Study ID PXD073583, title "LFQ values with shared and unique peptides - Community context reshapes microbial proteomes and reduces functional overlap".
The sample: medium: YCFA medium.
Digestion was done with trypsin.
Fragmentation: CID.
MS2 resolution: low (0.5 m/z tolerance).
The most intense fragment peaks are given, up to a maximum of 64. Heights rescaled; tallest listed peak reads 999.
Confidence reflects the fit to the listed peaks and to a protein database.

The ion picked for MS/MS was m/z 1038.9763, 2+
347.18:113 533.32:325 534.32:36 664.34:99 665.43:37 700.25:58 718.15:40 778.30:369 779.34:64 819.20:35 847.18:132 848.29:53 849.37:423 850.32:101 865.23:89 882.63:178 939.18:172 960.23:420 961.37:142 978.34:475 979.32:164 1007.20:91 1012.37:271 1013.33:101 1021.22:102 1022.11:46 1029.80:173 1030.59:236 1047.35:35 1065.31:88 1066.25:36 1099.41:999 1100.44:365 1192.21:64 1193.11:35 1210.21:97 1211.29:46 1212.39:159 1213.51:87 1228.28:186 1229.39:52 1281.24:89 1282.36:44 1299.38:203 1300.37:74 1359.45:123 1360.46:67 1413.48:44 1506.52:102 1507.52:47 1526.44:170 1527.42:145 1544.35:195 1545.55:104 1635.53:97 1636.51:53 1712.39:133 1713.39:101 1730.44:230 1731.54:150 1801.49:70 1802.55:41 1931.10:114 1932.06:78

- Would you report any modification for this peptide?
  Affirmative: oxidation on M6.

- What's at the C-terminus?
  K (lysine).

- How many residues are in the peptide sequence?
  A total of 17 residues.

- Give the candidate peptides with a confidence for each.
  1. EALQEM(ox)FISYANMWAEK, 0.99

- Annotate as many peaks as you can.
  347.18 [y3+], 533.32 [y4+], 534.32 [y4+ isotope], 664.34 [y5+], 665.43 [y5+ isotope], 700.25 [b6-H2O+], 718.15 [b6+], 778.30 [y6+], 779.34 [y6+ isotope], 847.18 [b7-H2O+], 849.37 [y7+], 850.32 [y7+ isotope], 865.23 [b7+], 882.63 [y14++], 939.18 [y15++], 960.23 [b8-H2O+], 978.34 [b8+], 979.32 [b8+ isotope], 1012.37 [y8+], 1013.33 [y8+ isotope], 1029.80 [precursor-H2O++], 1047.35 [b9-H2O+], 1065.31 [b9+], 1066.25 [b9+ isotope], 1099.41 [y9+], 1100.44 [y9+ isotope], 1212.39 [y10+], 1213.51 [y10+ isotope], 1228.28 [b10+], 1229.39 [b10+ isotope], 1299.38 [b11+], 1300.37 [b11+ isotope], 1359.45 [y11+], 1360.46 [y11+ isotope], 1413.48 [b12+], 1506.52 [y12+], 1507.52 [y12+ isotope], 1526.44 [b13-H2O+], 1527.42 [b13-H2O+ isotope], 1544.35 [b13+], 1635.53 [y13+], 1636.51 [y13+ isotope], 1730.44 [b14+], 1731.54 [b14+ isotope], 1801.49 [b15+], 1802.55 [b15+ isotope]

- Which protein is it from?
  Putative endopeptidase (SAMN02745229_03745, A0A1M6EM26, Butyrivibrio fibrisolvens), residues 613 to 629.